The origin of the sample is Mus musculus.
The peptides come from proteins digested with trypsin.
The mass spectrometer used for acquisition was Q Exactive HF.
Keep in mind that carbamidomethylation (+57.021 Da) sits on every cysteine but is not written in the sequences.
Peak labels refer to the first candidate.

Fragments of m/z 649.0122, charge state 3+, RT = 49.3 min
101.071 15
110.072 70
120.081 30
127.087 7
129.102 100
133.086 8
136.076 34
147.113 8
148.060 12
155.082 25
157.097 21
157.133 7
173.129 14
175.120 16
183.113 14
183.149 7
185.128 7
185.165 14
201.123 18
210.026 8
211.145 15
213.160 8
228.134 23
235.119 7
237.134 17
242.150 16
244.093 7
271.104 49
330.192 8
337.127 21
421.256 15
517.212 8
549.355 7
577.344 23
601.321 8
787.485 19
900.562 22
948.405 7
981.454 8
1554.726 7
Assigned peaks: 110.07 is immonium H, 127.09 is internal PG-CO, 129.10 is a2, 155.08 is internal PG, 157.10 is b2, 157.13 is internal AL-CO, 173.13 is internal TV-CO, 183.11 is internal TV-H2O, 183.15 is internal PL-CO, 185.13 is internal AL, 185.17 is internal LV-CO, 201.12 is internal TV, 211.15 is internal PL, 213.16 is internal LV, 228.13 is b3, 235.12 is internal HP, 237.13 is internal VH, 271.10 is y2, 421.26 is internal ALVH, 517.21 is y4, 549.36 is a6, 577.34 is b6, 787.49 is b8, 900.56 is b9, 948.41 is y9
Likeliest peptide: GVALVHPLLPGSSTVM[Oxidation]VHD
Match confidence: 90%
Not ruled out: none in contention
Calculated mass: 1944.0139 Da
Precursor mass error: +0.5 ppm
Share of listed intensity explained: 72%
Bonds covered: 8 of 18
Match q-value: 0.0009
Protein's organism: Mus musculus
Precursor neutral mass: 1944.015 Da
Residues the ladder does not order: G1-V2, L4-H6, P7-L8, G11-V15, M16-V17, H18-D19